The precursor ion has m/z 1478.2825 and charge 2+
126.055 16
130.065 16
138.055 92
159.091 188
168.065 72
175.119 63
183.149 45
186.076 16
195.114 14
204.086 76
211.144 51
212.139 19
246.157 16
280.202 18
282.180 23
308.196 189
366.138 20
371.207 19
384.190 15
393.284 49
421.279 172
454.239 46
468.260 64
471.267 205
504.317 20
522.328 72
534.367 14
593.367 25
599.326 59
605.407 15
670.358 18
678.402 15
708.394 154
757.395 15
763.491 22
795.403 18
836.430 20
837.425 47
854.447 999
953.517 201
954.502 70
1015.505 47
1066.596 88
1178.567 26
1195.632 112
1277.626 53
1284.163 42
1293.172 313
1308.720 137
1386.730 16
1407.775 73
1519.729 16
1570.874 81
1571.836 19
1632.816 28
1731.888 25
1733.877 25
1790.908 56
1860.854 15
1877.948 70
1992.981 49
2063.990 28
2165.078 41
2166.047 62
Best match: LAWPPLLTADSGYYVLELVPSAQPGAAR
Match confidence: firm, 99%
Precursor mass error: -1.3 ppm
Explained intensity: 77%
Bond coverage: 20 of 27
Protein: von Willebrand factor A domain-containing protein 1 (VWA1, Q6PCB0)
Position in protein: 230-257
Precursor neutral mass: 2954.550 Da
Stretches of unproven order: L1-W3, P5-L6, T8-A9, G12-Y13, P24-A26
Explained peaks: y1 +R at 175.119, y2 +A at 246.157, y5 +PGA at 471.267, y6 +Q at 599.326, y7 +A at 670.358, y8 +S at 757.395, y9 +P at 854.447, y10 +V at 953.517, y11 +L at 1066.596, y12 +E at 1195.632, y13 +L at 1308.720, y14 +V at 1407.775, y15 +Y at 1570.874, y17 +GY at 1790.908, y18 +S at 1877.948, y19 +D at 1992.981, y21 +TA at 2165.078, y25 2+ at 1293.172, b3 +LAW at 371.207, b4 +P at 468.260, b6 +PL at 678.402, y5-NH3 at 454.239, y9-H2O at 836.430, y9-NH3 at 837.425, y25-H2O 2+ at 1284.163, internal PL-CO at 183.149, internal PP at 195.114, internal PL at 211.144, internal PPL at 308.196, internal PSAQ at 384.190, internal PPLL at 421.279, internal PPLLT at 522.328, internal PPLLTA at 593.367, imm. W at 159.091

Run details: Taxonomy: Homo sapiens. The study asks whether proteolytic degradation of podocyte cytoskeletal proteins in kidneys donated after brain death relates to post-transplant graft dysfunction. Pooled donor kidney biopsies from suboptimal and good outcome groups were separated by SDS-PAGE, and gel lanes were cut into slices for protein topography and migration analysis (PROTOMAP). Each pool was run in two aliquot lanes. Sample details: run type: fraction series; material: kidney cortex biopsy, pooled; fraction: gel slice 13. Digestion enzyme: trypsin. Tandem mass spectra were obtained on Q Exactive HF.